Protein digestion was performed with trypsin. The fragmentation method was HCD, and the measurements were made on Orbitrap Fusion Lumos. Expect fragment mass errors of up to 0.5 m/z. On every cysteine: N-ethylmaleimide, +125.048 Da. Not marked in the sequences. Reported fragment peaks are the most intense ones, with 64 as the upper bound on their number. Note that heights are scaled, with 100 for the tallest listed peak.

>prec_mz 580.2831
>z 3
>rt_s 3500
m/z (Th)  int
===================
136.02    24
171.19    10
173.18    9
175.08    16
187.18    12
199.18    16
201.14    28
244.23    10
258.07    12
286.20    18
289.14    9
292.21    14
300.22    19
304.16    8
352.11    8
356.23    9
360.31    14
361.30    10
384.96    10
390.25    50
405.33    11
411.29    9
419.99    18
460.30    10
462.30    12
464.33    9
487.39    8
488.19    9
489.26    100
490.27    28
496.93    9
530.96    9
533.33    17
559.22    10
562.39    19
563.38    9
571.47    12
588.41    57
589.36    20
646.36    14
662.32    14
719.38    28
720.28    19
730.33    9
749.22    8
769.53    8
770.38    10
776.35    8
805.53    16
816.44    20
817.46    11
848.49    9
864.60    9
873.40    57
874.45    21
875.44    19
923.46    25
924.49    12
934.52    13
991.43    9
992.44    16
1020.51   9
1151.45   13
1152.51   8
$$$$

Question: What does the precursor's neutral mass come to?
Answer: 1737.827 Da [(m/z − 1.00728) × 3].

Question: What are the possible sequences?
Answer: {"PGHLQEGFGCVVTNR": "very strong"}

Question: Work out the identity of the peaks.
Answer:
  175.08 y1
  289.14 y2
  292.21 b3
  360.31 b7(2+)
  390.25 y3
  405.33 b4
  462.30 b9(2+)
  489.26 y4
  490.27 y4 M+1
  533.33 b5
  588.41 y5
  589.36 y5 M+1
  662.32 b6
  719.38 b7
  816.44 y6
  817.46 y6 M+1
  873.40 y7
  874.45 y7 M+1
  923.46 b9
  924.49 b9 M+1
  1020.51 y8
  1151.45 b10
  1152.51 b10 M+1